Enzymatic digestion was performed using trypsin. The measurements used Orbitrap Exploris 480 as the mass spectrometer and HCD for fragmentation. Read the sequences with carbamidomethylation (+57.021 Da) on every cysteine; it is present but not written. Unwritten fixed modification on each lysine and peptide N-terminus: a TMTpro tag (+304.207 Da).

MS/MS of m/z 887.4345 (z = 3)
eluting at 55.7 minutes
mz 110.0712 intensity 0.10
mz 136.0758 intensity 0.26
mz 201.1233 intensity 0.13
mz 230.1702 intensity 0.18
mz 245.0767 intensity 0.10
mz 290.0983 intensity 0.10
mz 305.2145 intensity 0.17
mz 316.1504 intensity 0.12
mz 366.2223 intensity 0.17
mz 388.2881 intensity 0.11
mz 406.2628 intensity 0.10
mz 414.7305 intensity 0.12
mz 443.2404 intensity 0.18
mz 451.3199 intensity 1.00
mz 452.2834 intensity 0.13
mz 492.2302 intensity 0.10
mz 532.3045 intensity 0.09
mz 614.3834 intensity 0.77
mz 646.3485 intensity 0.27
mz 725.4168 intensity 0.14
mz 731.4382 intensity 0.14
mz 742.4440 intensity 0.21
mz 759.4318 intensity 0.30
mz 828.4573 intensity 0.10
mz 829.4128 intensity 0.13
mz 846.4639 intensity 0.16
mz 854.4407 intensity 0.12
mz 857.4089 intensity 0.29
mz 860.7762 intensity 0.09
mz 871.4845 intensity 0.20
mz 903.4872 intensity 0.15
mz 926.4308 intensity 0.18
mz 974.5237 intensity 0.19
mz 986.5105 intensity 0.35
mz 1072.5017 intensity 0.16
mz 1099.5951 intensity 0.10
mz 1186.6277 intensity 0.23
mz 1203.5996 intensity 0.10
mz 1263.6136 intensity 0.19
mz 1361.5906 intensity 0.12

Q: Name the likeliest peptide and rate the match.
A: {"TGS(+79.97)NISGASSDISLDEQYK": 0.98}

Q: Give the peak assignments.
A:
451.3199 → y1
614.3834 → y2
742.4440 → y3
871.4845 → y4
986.5105 → y5
1099.5951 → y6
1186.6277 → y7
406.2628 → b1
857.4089 → b5
1072.5017 → b8
1361.5906 → b11
725.4168 → y3-NH3
532.3045 → b3-H3PO4
646.3485 → b4-H3PO4
759.4318 → b5-H3PO4
846.4639 → b6-H3PO4
926.4308 → b6-H2O
903.4872 → b7-H3PO4
974.5237 → b8-H3PO4
1263.6136 → b11-H3PO4
829.4128 → a5
201.1233 → int IS
245.0767 → int DE
290.0983 → int SSD
316.1504 → int SDI
136.0758 → Y immonium
305.2145 → whole tag

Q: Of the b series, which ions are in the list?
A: b1, b5, b8 and b11.

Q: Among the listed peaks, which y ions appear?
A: y1, y2, y3, y4, y5, y6 and y7.

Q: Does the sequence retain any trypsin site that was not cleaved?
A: Missed sites: 0.